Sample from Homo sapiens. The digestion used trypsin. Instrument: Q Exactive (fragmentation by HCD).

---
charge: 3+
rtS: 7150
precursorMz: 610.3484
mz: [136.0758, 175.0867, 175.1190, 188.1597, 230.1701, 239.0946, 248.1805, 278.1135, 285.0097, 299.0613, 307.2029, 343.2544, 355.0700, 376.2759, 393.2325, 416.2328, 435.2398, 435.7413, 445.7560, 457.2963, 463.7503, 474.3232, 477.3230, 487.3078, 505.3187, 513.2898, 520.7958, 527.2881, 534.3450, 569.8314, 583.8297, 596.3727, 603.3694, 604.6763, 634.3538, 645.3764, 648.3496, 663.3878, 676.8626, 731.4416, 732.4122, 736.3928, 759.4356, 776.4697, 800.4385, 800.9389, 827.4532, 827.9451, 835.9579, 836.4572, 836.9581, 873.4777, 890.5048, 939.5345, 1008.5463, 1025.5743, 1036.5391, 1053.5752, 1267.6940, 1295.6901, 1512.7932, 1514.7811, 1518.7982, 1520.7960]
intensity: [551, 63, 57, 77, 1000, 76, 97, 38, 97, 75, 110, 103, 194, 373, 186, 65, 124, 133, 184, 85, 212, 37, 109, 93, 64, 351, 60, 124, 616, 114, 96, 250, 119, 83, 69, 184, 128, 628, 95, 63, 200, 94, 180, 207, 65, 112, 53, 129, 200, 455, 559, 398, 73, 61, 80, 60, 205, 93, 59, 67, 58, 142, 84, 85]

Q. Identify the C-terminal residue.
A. The residue is lysine (K).

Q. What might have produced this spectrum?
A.
* [TMT6plex]-LNRYNYIEGTK[TMT6plex] (0.95)
* [TMT6plex]-LNRNYYIEGTK[TMT6plex] (0.05)

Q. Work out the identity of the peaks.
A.
136.0758,immonium Y
230.1701,tag ion
278.1135,internal YN
307.2029,b3^2+
343.2544,b1
376.2759,y1
445.7560,b5^2+
457.2963,b2
477.3230,y2
527.2881,b6^2+
534.3450,y3
583.8297,b7^2+
596.3727,b3-17
604.6763,precursor-17^3+
645.3764,y4-18
648.3496,b8^2+
663.3878,y4
676.8626,b9^2+
759.4356,b4-17
873.4777,b5-17
890.5048,b5
939.5345,y6
1025.5743,a6
1036.5391,b6-17
1053.5752,b6
1267.6940,a8
1295.6901,b8